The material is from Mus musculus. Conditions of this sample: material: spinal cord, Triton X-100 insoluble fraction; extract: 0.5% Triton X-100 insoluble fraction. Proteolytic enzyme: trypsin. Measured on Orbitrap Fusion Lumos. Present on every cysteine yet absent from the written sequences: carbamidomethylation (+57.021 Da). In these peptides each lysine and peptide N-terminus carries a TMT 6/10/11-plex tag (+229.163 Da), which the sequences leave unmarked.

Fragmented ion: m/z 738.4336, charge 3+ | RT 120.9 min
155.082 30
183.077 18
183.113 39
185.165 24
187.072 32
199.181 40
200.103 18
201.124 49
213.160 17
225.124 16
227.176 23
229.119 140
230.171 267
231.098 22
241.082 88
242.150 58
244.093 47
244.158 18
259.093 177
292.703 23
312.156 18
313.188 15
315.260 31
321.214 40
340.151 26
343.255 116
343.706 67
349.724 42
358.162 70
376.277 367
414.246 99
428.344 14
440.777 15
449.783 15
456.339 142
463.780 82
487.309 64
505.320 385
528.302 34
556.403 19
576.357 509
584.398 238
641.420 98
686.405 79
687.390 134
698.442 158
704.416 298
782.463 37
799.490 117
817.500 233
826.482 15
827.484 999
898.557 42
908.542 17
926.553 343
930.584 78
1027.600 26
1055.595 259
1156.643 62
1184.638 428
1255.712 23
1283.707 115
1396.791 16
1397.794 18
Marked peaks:
* 827.484 = b6
* 576.357 = y3
* 1184.638 = b9
* 505.320 = y2
* 376.277 = y1
* 926.553 = b7
* 704.416 = y4
* 230.171 = whole tag
* 1055.595 = b8
* 584.398 = b3
* 817.500 = y5
* 259.093 = internal-EE
* 698.442 = b5
* 456.339 = b2
* 229.119 = internal-EV
* 687.390 = y4-NH3
* 799.490 = y5-H2O
* 343.255 = b1
* 1283.707 = b10
* 641.420 = b4
* 241.082 = internal-EE-H2O
* 686.405 = y4-H2O
* 930.584 = y6
* 358.162 = internal-EVE
* 343.706 = y4-H2O++
* 487.309 = y2-H2O
* 1156.643 = a9
* 242.150 = internal-LQ
* 201.124 = internal-EV-CO
* 244.093 = internal-GGE
* 898.557 = a7
* 199.181 = internal-IL-CO
* 187.072 = internal-GE
* 315.260 = a1
* 1027.600 = a8
* 340.151 = internal-EVE-H2O
* 185.165 = internal-VI-CO
* 1255.712 = a10
* 227.176 = internal-IL
* 231.098 = internal-EE-CO
* 556.403 = a3
* 1397.794 = b11 isotope
* 200.103 = internal-QA
* 244.158 = y2-H2O++
* 908.542 = b7-H2O
* 213.160 = internal-VI
* 1396.791 = b11
* 313.188 = internal-LQA
* 428.344 = a2
Rank 1: LLQGGEVEEVILQAEK (confidence 0.99)
Monoisotopic mass: 2212.2720 Da | Mass error: +3.1 ppm | Intensity explained: 93% | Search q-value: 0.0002 | Precursor neutral mass: 2212.279 Da | Stretches of unproven order: none